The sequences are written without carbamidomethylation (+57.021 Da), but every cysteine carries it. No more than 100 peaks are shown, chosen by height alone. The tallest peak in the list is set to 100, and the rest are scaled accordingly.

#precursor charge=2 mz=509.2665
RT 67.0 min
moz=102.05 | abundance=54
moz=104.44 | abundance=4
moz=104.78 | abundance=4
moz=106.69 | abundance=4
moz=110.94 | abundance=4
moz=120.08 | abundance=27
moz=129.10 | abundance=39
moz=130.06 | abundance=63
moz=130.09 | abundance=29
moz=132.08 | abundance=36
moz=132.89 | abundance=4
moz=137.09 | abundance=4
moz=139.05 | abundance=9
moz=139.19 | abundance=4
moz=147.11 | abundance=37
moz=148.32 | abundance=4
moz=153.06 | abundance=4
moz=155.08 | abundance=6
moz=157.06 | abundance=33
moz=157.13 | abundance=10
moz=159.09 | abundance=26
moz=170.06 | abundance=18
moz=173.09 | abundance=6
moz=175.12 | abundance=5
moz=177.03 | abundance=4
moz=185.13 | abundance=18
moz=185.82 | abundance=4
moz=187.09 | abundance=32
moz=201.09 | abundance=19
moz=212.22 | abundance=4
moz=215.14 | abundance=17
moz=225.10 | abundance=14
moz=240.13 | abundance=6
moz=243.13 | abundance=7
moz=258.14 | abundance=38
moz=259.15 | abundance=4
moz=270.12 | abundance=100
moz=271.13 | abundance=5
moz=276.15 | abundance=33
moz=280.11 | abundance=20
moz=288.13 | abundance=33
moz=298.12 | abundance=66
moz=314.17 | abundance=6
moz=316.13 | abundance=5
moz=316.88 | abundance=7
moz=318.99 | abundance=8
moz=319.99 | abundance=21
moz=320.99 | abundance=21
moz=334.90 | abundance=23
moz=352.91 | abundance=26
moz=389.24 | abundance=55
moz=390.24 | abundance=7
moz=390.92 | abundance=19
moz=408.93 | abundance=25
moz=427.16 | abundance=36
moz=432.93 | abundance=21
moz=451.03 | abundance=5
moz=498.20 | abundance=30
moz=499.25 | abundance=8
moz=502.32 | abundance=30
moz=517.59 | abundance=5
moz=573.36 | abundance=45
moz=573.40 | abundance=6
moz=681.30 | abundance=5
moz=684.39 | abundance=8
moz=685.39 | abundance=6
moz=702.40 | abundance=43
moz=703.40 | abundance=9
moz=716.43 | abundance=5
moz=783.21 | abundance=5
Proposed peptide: EWEAILEK (confidence 99%)
Modified residues: none | Formula: C47H72N10O15 | Explained intensity: 53% | Cleavages seen: 6 of 7 | Protein: V-type proton ATPase subunit a (bma-vha-5, A0A0H5S154) | Location: 130-137 | Neutral mass: 1016.518 Da
Fragment ions: 102.05 = a1; 129.10 = y1-H2O; 130.09 = y1-NH3; 147.11 = y1; 157.13 = int AI-CO; 159.09 = W immonium; 173.09 = int EA-CO; 185.13 = int AI; 201.09 = int EA; 215.14 = int LE-CO; 243.13 = int LE; 258.14 = y2-H2O; 259.15 = y2-H2O 13C; 276.15 = y2; 288.13 = a2; 298.12 = b2-H2O; 314.17 = int EAI; 316.13 = b2; 389.24 = y3; 390.24 = y3 13C; 427.16 = b3-H2O; 498.20 = b4-H2O; 502.32 = y4; 573.36 = y5; 684.39 = y6-H2O; 685.39 = y6-H2O 13C; 702.40 = y6; 703.40 = y6 13C

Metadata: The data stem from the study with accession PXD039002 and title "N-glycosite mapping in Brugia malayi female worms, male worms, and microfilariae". Taxonomy: Brugia malayi. Experimental condition: material: whole worms; time: adult female; treatment: PNGase F deglycosylation in 18O water; extract: total tryptic peptides (no enrichment). The sample was digested using trypsin. Which instrument and fragmentation? Q Exactive and HCD.